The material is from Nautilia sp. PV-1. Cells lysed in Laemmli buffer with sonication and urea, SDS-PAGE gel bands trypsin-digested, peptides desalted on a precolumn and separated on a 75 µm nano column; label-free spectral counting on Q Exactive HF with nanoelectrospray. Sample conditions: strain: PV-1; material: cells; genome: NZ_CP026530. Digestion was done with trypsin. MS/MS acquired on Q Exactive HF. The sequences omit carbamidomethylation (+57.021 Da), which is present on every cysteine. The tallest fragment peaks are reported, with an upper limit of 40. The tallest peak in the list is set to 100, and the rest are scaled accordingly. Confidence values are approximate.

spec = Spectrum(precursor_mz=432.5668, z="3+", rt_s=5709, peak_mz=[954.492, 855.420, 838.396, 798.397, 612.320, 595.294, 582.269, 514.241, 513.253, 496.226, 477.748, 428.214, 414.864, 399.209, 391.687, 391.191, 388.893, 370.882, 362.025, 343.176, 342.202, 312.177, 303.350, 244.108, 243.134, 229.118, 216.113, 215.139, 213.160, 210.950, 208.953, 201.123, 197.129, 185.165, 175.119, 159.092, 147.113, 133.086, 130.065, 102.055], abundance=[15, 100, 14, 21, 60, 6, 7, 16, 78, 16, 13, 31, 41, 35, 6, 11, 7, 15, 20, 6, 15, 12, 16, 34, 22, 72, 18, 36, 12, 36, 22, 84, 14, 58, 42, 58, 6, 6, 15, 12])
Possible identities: {"VELVGWVNSHR": "99%"}
Chemical formula: C58H90N18O16
Monoisotopic mass: 1294.6782 Da
Precursor error: +0.3 ppm
Intensity explained: 80%
Bond coverage: 9 of 10
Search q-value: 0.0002
Source protein: Aspartate--tRNA(Asp/Asn) ligase (aspS, B9L9Y6)
Location: 18-28
Order not fixed by the main ion series: V1-E2
What each peak is: 175.12 = y(1) +R | 312.18 = y(2) +H | 399.21 = y(3) +S | 513.25 = y(4) +N | 612.32 = y(5) +V | 798.40 = y(6) +W | 855.42 = y(7) +G | 428.21 = y(7)^2+ | 954.49 = y(8) +V | 477.75 = y(8)^2+ | 229.12 = b(2) +VE | 342.20 = b(3) +L | 496.23 = y(4)-NH3 | 595.29 = y(5)-NH3 | 391.19 = y(6)-NH3^2+ | 838.40 = y(7)-NH3 | 201.12 = a(2) | 185.17 = internal-LV-CO | 213.16 = internal-LV | 215.14 = internal-EL-CO | 216.11 = internal-GW-CO | 243.13 = internal-EL | 244.11 = internal-GW | 343.18 = internal-VGW | 102.06 = immonium E | 159.09 = immonium W